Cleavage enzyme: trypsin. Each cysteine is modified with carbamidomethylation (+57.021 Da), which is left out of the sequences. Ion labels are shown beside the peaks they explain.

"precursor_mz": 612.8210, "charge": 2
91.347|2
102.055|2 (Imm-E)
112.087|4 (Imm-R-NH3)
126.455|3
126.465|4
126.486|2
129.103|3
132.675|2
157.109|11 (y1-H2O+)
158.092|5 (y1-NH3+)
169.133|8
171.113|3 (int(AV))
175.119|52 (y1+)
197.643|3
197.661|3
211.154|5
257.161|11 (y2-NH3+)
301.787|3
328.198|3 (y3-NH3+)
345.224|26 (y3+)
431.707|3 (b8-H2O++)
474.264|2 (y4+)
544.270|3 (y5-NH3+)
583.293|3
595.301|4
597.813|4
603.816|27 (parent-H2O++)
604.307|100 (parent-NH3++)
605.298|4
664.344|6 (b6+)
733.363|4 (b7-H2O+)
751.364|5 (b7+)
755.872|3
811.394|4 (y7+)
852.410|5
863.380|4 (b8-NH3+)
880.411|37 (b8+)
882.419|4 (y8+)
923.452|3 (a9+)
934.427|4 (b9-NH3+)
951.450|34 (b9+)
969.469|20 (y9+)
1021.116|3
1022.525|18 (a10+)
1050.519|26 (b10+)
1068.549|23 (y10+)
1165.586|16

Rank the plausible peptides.
* RVSASYSEAVR, probability 99%